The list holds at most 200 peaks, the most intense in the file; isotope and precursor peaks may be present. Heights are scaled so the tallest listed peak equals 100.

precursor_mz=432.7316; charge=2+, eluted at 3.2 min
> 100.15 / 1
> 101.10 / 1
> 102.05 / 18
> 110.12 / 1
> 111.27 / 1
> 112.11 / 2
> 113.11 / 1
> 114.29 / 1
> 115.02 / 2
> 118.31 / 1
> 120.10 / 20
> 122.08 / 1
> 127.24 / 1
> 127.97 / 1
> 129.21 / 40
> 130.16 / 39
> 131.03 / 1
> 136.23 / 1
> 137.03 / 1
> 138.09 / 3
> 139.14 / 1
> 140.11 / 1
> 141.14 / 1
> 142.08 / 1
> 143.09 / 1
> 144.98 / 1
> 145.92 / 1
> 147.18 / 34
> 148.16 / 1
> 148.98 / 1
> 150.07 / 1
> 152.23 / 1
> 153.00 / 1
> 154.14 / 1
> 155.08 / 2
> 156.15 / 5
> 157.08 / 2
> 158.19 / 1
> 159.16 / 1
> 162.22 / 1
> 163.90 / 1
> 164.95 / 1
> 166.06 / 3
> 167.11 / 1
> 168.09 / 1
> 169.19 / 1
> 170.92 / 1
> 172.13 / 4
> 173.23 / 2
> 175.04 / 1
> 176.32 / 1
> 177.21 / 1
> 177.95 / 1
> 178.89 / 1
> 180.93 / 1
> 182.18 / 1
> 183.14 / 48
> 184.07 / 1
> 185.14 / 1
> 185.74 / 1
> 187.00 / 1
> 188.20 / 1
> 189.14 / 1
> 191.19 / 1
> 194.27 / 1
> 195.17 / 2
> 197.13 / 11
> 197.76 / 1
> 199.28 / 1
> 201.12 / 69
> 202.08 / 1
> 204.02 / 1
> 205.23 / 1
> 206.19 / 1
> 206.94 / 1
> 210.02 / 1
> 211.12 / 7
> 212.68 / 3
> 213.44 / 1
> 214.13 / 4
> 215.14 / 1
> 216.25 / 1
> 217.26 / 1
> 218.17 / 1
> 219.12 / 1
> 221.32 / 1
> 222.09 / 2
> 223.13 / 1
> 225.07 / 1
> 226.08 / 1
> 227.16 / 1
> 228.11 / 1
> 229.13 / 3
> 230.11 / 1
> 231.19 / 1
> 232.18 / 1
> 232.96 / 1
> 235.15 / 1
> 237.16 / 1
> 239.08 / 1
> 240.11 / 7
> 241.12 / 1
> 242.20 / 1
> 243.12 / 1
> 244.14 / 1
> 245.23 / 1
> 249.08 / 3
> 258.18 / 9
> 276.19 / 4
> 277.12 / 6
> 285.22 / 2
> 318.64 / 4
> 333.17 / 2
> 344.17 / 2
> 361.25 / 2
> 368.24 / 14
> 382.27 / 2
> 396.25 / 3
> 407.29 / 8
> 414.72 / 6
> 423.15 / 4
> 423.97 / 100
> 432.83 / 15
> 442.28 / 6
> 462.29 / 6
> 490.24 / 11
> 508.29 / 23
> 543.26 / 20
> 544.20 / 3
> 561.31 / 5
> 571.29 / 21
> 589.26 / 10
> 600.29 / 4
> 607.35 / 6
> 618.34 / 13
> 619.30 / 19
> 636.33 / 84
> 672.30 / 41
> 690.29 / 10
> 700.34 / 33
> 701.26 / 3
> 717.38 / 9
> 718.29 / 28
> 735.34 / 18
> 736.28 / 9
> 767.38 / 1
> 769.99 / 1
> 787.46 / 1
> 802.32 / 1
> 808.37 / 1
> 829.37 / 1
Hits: {"EVGRFEK": "95%"}
Chemical formula: C38H61N11O12 | Calculated mass: 863.4501 Da | Precursor error: -1.7 ppm | Explained intensity: 59% | Residues the ladder does not order: G3-R4
Fragment ions: 102.05: a(1), 120.10: F immonium, 147.18: y(1), 201.12: a(2), 211.12: b(2)-H2O, 229.13: b(2), 258.18: a(3) or y(2)-H2O, 276.19: y(2), 318.64: y(5) 2+, 368.24: y(6) 2+, 423.15: y(3), 423.97: prec-H2O 2+, 442.28: b(4), 571.29: b(5)-H2O, 589.26: b(5), 618.34: y(5)-H2O, 619.30: y(5)-NH3, 636.33: y(5), 690.29: a(6), 700.34: b(6)-H2O, 717.38: y(6)-H2O, 718.29: b(6), 735.34: y(6), 736.28: y(6) isotope

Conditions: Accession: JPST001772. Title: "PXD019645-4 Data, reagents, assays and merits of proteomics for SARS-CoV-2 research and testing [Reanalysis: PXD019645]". Proteins were digested with trypsin. Which instrument? Orbitrap Fusion Lumos. Fragment masses are of low resolution, good to about 0.5 m/z.